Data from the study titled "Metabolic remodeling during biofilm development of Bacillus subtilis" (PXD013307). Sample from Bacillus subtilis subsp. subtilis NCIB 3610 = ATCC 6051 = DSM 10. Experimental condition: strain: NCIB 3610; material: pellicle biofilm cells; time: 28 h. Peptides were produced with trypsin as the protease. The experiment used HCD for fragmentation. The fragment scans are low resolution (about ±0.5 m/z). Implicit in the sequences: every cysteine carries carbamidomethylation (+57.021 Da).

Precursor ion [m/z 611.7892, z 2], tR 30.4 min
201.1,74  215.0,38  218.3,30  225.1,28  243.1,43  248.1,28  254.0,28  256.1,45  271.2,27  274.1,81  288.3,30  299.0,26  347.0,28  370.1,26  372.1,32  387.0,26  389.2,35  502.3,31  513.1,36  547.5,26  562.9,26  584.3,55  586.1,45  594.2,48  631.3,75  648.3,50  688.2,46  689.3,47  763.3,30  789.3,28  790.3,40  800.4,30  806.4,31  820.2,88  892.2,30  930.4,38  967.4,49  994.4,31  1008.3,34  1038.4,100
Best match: AIAFGDSGN[+0.9840]DVR
Confidence in the match: 95%
Mods: deamidation on N9
Mass error: +1.0 ppm
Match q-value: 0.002
Organism: Bacillus subtilis
Observed mass: 1221.564 Da
Order taken from the database: A1-I2, S7-N9, V11-R12
Annotation: 1038.4 y10, 820.2 y8, 274.1 y2, 648.3 y6, 967.4 y9, 256.1 b3, 389.2 y3, 763.3 y7